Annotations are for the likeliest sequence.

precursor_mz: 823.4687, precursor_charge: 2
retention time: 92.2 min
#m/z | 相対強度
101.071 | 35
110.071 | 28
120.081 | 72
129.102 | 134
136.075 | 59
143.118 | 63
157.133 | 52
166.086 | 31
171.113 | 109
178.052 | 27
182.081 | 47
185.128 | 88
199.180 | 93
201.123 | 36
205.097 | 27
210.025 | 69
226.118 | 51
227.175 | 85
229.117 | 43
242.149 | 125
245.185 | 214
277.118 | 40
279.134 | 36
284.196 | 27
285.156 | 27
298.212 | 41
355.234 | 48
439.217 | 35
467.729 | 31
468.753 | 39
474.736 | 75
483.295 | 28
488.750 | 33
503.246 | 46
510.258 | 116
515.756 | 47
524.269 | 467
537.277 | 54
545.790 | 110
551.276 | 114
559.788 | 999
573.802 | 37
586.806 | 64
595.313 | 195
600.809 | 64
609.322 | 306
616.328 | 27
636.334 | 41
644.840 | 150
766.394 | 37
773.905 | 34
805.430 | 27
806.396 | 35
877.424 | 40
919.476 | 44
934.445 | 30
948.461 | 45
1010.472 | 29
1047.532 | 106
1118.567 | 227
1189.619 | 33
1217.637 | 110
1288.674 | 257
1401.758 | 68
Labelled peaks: 245.185: y2, 171.113: b2, 242.149: b3, 355.234: b4, 483.295: b5, 805.430: b8, 919.476: b9, 1047.532: b10, 524.269: b10++, 1118.567: b11, 559.788: b11++, 1217.637: b12, 609.322: b12++, 1288.674: b13, 644.840: b13++, 1401.758: b14, 227.175: y2-H2O, 515.756: b10-NH3++, 551.276: b11-NH3++, 600.809: b12-NH3++, 143.118: a2, 157.133: int(AL-CO), 185.128: int(AL), 284.196: int(VAL), 298.212: int(AIL), 101.071: immonium Q, 110.071: immonium H
Potential peptides: {"AVALQQGHNQAVAILL": "near certain"}
Theoretical neutral mass: 1644.9311 Da | Cleavages seen: 11 of 15 | Source protein: Ankyrin-2 (ANK2, Q01484) | Protein positions: 168-183 | Species: Homo sapiens | Stretches of unproven order: A1-V2, Q6-H8

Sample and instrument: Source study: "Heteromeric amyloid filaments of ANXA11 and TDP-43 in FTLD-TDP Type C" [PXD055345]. Organism: Homo sapiens. Sample details: material: prefrontal cortex, sarkosyl-insoluble filament extract; clinical group: FTLD-TDP type C; extract: sarkosyl-insoluble, chymotrypsin digest; fraction: 1. enzyme=chymotrypsin. Acquisition: HCD on Q Exactive Plus.